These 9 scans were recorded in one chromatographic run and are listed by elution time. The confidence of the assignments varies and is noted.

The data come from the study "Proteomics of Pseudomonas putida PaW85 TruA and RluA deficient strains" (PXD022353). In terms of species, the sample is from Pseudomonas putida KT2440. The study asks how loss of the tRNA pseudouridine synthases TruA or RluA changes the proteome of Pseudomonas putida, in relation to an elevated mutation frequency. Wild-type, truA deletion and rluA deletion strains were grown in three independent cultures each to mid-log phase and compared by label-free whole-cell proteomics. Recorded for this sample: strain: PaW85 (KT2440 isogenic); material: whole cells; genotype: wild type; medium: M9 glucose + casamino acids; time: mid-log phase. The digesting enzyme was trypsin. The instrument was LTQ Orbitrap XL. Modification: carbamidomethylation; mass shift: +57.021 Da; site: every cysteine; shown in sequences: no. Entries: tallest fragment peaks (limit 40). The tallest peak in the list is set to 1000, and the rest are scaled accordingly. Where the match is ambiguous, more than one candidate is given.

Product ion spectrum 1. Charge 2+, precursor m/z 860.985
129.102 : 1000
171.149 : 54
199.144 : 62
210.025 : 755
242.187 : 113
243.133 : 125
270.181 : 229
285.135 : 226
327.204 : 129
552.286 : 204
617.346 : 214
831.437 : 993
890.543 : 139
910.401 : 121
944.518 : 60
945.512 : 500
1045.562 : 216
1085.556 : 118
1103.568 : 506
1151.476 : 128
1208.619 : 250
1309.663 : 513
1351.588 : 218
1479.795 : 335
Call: LKGLTYTLPMASAQVK
How sure: fairly confident
Next best: none found
Mods: none
Molecular formula: C78H133N19O22S
Protein's organism: Pseudomonas putida
Measured neutral mass: 1719.955 Da
Ions assigned: y(8) 831.44, y(9) 944.52, y(10) 1045.56, y(11) 1208.62, y(12) 1309.66, y(14) 1479.80, b(2) 242.19, b(8) 890.54, y(1)-H2O 129.10

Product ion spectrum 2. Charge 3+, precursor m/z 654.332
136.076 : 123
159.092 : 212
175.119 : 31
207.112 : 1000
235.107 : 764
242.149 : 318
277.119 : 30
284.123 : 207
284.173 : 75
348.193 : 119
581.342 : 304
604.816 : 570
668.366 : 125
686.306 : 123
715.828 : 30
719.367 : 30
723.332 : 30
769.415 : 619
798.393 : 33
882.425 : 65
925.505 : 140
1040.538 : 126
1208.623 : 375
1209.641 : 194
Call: SFLQFEPADGVTSPSLHK isolated at M+1
How sure: fairly confident
Next best: SFLEFEPADGVTSPSLHK (doubtful)
More than one peptide fits the precursor and some of the fragments.
Mods: none
Molecular formula: C89H134N22O28
Measured neutral mass: 1959.974 Da (M+1 peak)
Ions assigned, taking the likeliest candidate: y(2) 284.17, y(5) 581.34, y(6) 668.37, y(7) 769.42, y(9) 925.51, y(10) 1040.54, y(12) 1208.62, y(12)++ 604.82, b(2) 235.11, b(3) 348.19, y(15)-NH3++ 798.39, a(2) 207.11, int. LQ 242.15, int. FE 277.12, int. PAD 284.12

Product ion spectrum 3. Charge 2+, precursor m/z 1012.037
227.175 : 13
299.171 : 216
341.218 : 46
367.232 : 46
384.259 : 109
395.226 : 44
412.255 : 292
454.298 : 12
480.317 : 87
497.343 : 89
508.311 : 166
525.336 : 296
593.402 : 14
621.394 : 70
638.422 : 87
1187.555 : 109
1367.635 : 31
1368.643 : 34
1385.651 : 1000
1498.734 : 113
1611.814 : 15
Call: LANILIPTPEAANSDDIQK
How sure: fairly confident
Next best: none found
Mods: none
Molecular formula: C88H147N23O31
Protein's organism: Pseudomonas putida
Measured neutral mass: 2022.059 Da
Ions assigned: y(11) 1187.56, y(13) 1385.65, y(14) 1498.73, y(15) 1611.81, b(3) 299.17, b(4) 412.26, b(5) 525.34, b(6) 638.42, y(13)-H2O 1367.64, b(4)-NH3 395.23, b(5)-NH3 508.31, b(6)-NH3 621.39, a(4) 384.26, a(5) 497.34, int. IL 227.18, int. NIL 341.22, int. NILI 454.30, y(13)-H2O 13C 1368.64

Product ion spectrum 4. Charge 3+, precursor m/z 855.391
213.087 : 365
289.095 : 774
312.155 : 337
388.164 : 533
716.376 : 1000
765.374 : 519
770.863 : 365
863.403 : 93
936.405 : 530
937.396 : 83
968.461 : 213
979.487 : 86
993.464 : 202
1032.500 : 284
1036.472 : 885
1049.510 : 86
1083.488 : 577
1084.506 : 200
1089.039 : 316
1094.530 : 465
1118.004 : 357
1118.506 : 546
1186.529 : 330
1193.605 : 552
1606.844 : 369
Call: ETVYSLSDEPEHQAFDPIEAMR
How sure: leaning
Next best: ETVYSLSDEPEHQAFDPLEAMR (doubtful)
I/L variants: identical fragment masses.
Measured neutral mass: 2563.151 Da
Ions assigned, taking the likeliest candidate: y(6) 716.38, y(9) 1049.51, y(13)++ 770.86, y(18)++ 1036.47, y(19)++ 1118.00, b(2)-H2O 213.09, b(3)-H2O 312.16, b(21)-H2O++ 1186.53, y(19)++ 13C 1118.51

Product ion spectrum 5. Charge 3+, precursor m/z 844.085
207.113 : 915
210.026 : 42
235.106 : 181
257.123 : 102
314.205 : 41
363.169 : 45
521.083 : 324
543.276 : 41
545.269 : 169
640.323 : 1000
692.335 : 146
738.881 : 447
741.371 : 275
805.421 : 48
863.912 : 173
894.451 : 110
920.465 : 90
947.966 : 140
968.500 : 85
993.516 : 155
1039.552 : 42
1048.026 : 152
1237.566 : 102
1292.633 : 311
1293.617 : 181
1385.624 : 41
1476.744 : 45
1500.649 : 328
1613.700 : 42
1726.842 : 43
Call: SFQQSLILIDECQNLTPHQMK
How sure: confident
Next best: none found
Mods: only the fixed ones
Molecular formula: C109H176N30O35S2
Protein's organism: Pseudomonas putida
Measured neutral mass: 2529.233 Da
Ions assigned: y(4) 543.28, y(5) 640.32, y(6) 741.37, y(8) 968.50, y(11) 1385.62, y(12) 1500.65, y(14) 1726.84, y(14)++ 863.91, y(15)++ 920.47, b(2) 235.11, b(3) 363.17, a(2) 207.11, int. QQ 257.12, int. SLI 314.21

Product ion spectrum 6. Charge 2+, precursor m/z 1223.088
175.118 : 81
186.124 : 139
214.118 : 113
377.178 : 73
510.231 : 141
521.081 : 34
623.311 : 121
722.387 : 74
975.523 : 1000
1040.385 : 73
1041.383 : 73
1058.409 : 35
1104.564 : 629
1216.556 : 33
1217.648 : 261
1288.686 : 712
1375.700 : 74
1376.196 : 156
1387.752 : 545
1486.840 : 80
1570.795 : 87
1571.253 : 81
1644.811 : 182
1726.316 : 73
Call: EQWDDGNNVVAIEPGVVIGYDR
How sure: tentative
Next best: EQWDDGNNVVALEPGVVIGYDR (tentative)
I/L variants: identical fragment masses.
Measured neutral mass: 2444.161 Da
Ions assigned, taking the likeliest candidate: y(1) 175.12, y(4) 510.23, y(5) 623.31, y(6) 722.39, y(9) 975.52, y(10) 1104.56, y(11) 1217.65, y(12) 1288.69, y(13) 1387.75, y(14) 1486.84, b(9) 1058.41, b(9)-NH3 1041.38, int. NV-CO 186.12, int. NV 214.12

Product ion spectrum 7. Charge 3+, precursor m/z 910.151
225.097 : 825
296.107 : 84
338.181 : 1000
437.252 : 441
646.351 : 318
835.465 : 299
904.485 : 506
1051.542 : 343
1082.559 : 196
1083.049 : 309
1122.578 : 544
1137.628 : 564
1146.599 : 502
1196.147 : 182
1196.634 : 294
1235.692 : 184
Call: SHLVKEIDALGGAMALATDKSGIQFR
How sure: fairly confident
Next best: none found
Mods: none
Molecular formula: C119H198N34O37S
Protein's organism: Pseudomonas putida
Measured neutral mass: 2727.431 Da
Ions assigned: y(7) 835.47, y(9) 1051.54, y(10) 1122.58, y(11) 1235.69, y(21)++ 1082.56, y(22)++ 1146.60, y(23)++ 1196.15, b(2) 225.10, b(3) 338.18, b(4) 437.25, b(13)++ 646.35, precursor-NH3+++ 904.49

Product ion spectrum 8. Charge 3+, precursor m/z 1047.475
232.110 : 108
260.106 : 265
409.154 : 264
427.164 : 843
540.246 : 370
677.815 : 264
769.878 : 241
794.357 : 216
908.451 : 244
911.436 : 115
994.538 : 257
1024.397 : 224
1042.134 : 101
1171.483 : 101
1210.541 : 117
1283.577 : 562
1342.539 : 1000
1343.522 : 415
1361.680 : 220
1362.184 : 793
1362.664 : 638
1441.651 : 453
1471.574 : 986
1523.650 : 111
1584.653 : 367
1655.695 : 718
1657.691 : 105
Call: QMTTIFGDNIHNIAIEGNFDDCQEMVK
How sure: tentative
Next best: QMTTLFGDNIHNIAIEGNFDDCQEMVK (tentative)
I/L variants: identical fragment masses.
Measured neutral mass: 3139.403 Da
Ions assigned, taking the likeliest candidate: y(6) 794.36, y(8) 1024.40, y(9) 1171.48, y(11) 1342.54, y(12) 1471.57, y(13) 1584.65, y(14) 1655.70, y(22)++ 1283.58, b(2) 260.11, b(12)-H2O++ 677.82, b(14)-H2O++ 769.88, a(2) 232.11

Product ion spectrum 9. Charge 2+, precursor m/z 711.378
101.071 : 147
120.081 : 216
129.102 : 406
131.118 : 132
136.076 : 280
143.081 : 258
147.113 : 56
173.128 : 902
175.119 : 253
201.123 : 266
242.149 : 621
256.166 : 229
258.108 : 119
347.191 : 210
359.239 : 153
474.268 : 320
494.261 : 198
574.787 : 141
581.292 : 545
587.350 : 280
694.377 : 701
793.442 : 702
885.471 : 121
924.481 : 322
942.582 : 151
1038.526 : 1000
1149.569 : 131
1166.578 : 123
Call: AALQNMVLSFAEK
How sure: confident
Next best: none found
Mods: none
Molecular formula: C63H104N16O19S
Protein's organism: Pseudomonas putida
Measured neutral mass: 1420.741 Da
Ions assigned: y(1) 147.11, y(3) 347.19, y(4) 494.26, y(5) 581.29, y(6) 694.38, y(7) 793.44, y(8) 924.48, y(9) 1038.53, y(10) 1166.58, b(2) 143.08, b(3) 256.17, y(1)-H2O 129.10, y(10)-NH3 1149.57, y(10)-H2O++ 574.79, int. LS-CO 173.13, int. LS 201.12, int. LQ 242.15, Imm-Q 101.07, Imm-F 120.08